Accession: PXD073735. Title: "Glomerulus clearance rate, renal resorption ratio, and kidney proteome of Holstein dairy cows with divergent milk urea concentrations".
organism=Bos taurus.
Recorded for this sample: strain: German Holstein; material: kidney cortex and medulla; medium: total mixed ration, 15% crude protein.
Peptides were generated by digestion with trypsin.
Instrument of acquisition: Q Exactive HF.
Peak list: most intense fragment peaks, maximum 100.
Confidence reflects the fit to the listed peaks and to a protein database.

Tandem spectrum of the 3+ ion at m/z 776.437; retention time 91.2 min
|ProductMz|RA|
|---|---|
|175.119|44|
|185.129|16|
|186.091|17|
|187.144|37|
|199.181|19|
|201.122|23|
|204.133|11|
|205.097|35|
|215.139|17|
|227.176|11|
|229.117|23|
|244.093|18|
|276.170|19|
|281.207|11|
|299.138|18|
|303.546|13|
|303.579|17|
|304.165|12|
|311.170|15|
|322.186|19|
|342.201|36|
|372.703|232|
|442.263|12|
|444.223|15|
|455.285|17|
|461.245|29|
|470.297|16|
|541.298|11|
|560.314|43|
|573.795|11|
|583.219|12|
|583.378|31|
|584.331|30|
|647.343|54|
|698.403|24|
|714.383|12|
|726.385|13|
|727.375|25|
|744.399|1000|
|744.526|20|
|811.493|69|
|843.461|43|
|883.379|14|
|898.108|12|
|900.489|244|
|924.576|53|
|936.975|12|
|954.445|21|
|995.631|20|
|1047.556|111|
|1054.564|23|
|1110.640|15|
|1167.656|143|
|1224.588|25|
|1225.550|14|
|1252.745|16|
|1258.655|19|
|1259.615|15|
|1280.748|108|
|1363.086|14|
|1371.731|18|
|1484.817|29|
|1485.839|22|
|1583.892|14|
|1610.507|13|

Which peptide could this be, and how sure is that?
1. KDLLLDLIADGLFGVPSVNTAR [0.99]

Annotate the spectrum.
175.12: y1 | 185.13: internal IA | 199.18: internal LL-CO | 201.12: internal DL-CO | 205.10: internal FG | 227.18: internal LL | 229.12: internal DL | 244.09: internal ADG | 304.17: internal FGV | 342.20: internal DLL | 372.70: y7++ | 444.22: y4-NH3 | 455.29: internal DLLL | 461.25: y4 | 470.30: b4 | 560.31: y5 | 583.38: b5 | 584.33: b11++ | 647.34: y6 | 698.40: b6 | 726.39: y7-H2O | 727.38: y7-NH3 | 744.40: y7 | 811.49: b7 | 843.46: y8 | 900.49: y9 | 924.58: b8 | 1047.56: y10 | 1110.64: b10 | 1167.66: b11 | 1252.75: a12 | 1280.75: b12 | 1484.82: b14 | 1583.89: b15

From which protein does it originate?
Carboxylic ester hydrolase (BREH1, F6RL89), residues 414 to 435.

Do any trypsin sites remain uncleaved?
Yes; the enzyme missed 1, after K1.